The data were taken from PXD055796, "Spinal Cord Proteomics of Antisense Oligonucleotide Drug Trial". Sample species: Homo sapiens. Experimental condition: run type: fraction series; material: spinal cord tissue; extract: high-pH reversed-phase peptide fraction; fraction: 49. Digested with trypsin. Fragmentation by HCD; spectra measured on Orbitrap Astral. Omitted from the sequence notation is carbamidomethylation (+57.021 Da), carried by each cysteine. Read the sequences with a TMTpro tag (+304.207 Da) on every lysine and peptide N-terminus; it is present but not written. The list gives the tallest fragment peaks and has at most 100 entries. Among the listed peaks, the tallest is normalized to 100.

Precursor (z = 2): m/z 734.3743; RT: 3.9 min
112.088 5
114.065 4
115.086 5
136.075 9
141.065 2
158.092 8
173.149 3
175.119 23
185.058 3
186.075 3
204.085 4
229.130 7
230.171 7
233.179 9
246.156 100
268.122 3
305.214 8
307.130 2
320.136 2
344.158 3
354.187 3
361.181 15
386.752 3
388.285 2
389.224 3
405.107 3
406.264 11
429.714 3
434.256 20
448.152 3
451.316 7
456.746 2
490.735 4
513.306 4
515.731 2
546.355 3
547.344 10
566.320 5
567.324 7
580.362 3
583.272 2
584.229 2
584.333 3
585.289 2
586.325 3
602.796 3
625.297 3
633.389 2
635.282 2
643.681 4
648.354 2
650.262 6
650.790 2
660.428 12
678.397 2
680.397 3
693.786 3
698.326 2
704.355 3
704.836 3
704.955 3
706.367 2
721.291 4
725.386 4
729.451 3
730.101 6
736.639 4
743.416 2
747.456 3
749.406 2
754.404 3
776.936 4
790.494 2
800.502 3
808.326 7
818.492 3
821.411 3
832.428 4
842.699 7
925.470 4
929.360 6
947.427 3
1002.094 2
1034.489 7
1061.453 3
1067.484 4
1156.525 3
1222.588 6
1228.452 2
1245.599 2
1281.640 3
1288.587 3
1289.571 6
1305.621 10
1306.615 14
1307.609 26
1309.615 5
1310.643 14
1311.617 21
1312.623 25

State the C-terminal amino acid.
That is arginine (R).

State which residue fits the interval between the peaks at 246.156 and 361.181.
A difference of 115.025 is observed; it matches aspartate (D), residue mass 115.027.

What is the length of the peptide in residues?
Length: 10 residues.

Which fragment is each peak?
246.156 → y2
175.119 → y1
434.256 → b1
361.181 → y3
660.428 → b3
406.264 → a1
547.344 → b2
158.092 → y1-NH3
305.214 → tag ion
1034.489 → y9
229.130 → y2-NH3
808.326 → y7
1222.588 → b8
650.262 → y5
112.088 → imm. R-NH3
721.291 → y6
747.456 → b4
344.158 → y3-NH3
405.107 → int. CED
448.152 → int. SACE
729.451 → b4-H2O
818.492 → b5
790.494 → a5

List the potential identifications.
1) ELLSACEDAR [99%]

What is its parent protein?
Spectrin beta chain, non-erythrocytic 4 (SPTBN4, Q9H254), residues 1926 to 1935.

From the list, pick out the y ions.
y1, y2, y3, y5, y6, y7 and y9.